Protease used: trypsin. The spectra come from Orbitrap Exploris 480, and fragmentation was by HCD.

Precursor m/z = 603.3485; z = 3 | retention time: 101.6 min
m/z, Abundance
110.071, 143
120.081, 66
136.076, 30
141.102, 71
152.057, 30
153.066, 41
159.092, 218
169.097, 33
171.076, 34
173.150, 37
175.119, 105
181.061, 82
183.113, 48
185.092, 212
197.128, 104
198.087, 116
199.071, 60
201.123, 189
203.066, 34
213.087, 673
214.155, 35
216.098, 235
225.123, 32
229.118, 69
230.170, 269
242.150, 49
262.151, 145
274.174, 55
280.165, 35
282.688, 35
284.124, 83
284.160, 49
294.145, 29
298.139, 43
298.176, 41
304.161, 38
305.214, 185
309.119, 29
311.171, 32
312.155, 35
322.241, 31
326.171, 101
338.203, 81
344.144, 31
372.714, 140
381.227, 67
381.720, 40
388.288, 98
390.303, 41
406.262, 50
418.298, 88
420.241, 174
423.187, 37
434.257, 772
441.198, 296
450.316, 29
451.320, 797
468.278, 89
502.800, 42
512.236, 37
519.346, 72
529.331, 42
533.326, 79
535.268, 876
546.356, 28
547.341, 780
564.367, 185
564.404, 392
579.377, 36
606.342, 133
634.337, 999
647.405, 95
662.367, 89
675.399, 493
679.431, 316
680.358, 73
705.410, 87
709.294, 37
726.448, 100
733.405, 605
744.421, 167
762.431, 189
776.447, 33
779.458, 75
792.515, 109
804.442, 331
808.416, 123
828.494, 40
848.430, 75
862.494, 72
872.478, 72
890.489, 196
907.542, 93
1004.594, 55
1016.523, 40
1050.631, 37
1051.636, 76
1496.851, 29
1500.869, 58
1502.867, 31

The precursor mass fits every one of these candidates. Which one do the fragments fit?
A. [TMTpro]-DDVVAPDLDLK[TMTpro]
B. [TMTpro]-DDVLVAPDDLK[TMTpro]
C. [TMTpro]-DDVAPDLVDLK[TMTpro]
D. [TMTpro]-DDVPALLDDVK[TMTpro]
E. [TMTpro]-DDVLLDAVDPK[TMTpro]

A fits best.

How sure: 99%
Peak annotations:
m/z 451.320: y1+
m/z 564.404: y2+
m/z 679.431: y3+
m/z 792.515: y4+
m/z 907.542: y5+
m/z 1004.594: y6+
m/z 502.800: y6++
m/z 420.241: b1+
m/z 535.268: b2+
m/z 634.337: b3+
m/z 733.405: b4+
m/z 804.442: b5+
m/z 1016.523: b7+
m/z 606.342: a3+
m/z 705.410: a4+
m/z 776.447: a5+
m/z 284.124: int APD
m/z 326.171: int PDL
m/z 344.144: int DLD
m/z 441.198: int PDLD
m/z 305.214: intact tag